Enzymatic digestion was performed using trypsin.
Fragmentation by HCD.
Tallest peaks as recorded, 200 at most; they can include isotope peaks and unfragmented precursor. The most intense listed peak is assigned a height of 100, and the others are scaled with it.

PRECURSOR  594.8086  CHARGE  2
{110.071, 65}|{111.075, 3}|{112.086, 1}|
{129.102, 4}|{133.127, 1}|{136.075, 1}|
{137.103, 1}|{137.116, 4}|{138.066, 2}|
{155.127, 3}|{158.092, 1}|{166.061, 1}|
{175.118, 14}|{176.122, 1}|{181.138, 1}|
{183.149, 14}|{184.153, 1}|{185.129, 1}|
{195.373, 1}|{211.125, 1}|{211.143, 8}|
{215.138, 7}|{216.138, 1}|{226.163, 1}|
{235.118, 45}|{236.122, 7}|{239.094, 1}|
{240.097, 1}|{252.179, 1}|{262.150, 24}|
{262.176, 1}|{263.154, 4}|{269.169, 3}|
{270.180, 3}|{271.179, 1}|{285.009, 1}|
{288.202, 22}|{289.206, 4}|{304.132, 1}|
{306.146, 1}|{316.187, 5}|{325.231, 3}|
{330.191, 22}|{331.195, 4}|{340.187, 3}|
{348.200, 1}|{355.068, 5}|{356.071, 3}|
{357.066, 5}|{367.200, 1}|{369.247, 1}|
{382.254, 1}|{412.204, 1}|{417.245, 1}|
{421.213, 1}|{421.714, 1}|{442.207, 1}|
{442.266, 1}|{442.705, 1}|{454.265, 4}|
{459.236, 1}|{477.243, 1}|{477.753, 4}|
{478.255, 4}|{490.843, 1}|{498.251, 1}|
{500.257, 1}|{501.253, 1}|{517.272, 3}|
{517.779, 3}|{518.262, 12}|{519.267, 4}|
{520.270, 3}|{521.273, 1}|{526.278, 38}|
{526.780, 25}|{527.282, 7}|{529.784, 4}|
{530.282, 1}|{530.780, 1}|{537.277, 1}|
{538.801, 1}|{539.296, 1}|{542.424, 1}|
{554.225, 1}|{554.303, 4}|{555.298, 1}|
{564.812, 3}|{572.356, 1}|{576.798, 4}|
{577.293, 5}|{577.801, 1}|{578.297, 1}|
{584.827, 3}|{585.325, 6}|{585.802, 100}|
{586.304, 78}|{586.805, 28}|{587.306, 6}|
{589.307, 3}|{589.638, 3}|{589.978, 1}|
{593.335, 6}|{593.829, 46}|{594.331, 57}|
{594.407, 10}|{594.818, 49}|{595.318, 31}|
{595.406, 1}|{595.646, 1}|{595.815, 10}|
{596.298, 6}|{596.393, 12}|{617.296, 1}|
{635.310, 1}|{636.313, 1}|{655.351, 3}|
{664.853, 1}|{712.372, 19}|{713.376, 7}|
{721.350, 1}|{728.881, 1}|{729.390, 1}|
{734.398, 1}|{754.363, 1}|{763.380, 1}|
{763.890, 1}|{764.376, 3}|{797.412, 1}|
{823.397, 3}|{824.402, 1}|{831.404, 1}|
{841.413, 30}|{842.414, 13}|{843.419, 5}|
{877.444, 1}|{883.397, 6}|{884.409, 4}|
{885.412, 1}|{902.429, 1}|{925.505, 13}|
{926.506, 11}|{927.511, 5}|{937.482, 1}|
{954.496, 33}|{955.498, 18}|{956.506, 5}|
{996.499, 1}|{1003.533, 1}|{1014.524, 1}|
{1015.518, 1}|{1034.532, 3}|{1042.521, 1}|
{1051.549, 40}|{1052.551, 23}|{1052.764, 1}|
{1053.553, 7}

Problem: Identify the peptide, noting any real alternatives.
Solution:
1) HPLEGTHELR (0.99)

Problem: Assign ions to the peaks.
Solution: 175.12 -> y1; 288.20 -> y2; 417.25 -> y3; 554.30 -> y4; 655.35 -> y5; 712.37 -> y6; 841.41 -> y7; 421.21 -> y7++; 954.50 -> y8; 477.75 -> y8++; 1051.55 -> y9; 526.28 -> y9++; 235.12 -> b2; 348.20 -> b3; 477.24 -> b4; 635.31 -> b6; 158.09 -> y1-NH3; 271.18 -> y2-NH3; 537.28 -> y4-NH3; 823.40 -> y7-H2O; 412.20 -> y7-H2O++; 1034.53 -> y9-NH3; 517.27 -> y9-H2O++; 330.19 -> b3-H2O; 459.24 -> b4-H2O; 617.30 -> b6-H2O; 754.36 -> b7-H2O; 883.40 -> b8-H2O; 442.21 -> b8-H2O++; 585.80 -> parent-H2O++; 183.15 -> int(PL-CO); 211.14 -> int(PL); 340.19 -> int(PLE); 498.25 -> int(PLEGT); 110.07 -> H immonium; 112.09 -> R-NH3 immonium; 111.08 -> H immonium 13C; 176.12 -> y1 13C; 184.15 -> int(PL-CO) 13C; 236.12 -> b2 13C; 289.21 -> y2 13C; 331.20 -> b3-H2O 13C; 442.71 -> b8-H2O++ 13C; 478.26 -> y8++ 13C; 526.78 -> y9++ 13C; 527.28 -> y9++ 13C2; 586.30 -> parent-H2O++ 13C; 586.81 -> parent-H2O++ 13C2; 587.31 -> parent-H2O++ 13C3; 713.38 -> y6 13C; 824.40 -> y7-H2O 13C; 842.41 -> y7 13C; 843.42 -> y7 13C2; 955.50 -> y8 13C; 956.51 -> y8 13C2; 1052.55 -> y9 13C; 1053.55 -> y9 13C2

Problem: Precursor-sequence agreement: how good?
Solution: From the calculated m/z, 594.8096, an error of -1.7 ppm follows.

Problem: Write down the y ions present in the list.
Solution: y1, y2, y3, y4, y5, y6, y7, y8 and y9.

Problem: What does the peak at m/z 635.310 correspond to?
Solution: The peak at m/z 635.310 is the ion b6, which here means the first 6 residues (HPLEGT), charge 1+.